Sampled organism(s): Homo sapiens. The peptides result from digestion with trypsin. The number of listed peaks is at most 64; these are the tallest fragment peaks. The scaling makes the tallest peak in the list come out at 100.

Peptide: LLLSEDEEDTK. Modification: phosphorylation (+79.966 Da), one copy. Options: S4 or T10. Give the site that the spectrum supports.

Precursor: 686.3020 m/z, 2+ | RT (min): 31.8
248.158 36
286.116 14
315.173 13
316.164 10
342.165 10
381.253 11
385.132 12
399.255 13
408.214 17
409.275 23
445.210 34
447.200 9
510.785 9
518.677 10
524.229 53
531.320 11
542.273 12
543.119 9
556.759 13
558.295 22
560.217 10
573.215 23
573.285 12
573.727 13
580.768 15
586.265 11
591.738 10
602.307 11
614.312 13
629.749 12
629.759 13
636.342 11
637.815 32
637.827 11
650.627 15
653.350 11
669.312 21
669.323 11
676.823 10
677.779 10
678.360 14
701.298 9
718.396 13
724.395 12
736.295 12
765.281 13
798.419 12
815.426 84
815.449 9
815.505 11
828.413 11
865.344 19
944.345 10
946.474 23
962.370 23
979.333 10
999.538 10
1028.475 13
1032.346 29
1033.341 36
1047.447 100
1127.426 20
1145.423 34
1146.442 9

y2 at 248.158, y6 at 736.295 and y7 at 865.344 can be matched with the modification on S4, but not with it on T10. S4 is the site: LLLS[Phospho]EDEEDTK.

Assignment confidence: 99%
Assignments:
248.158	y2
409.275	b4-H3PO4
524.229	y9-H3PO4 2+
573.215	y9 2+
580.768	y10-H3PO4 2+
629.759	y10 2+
653.350	b6-H3PO4
677.779	precursor-NH3 2+
736.295	y6
865.344	y7
1032.346	y8
1033.341	y8 isotope
1047.447	y9-H3PO4
1127.426	y9-H2O
1145.423	y9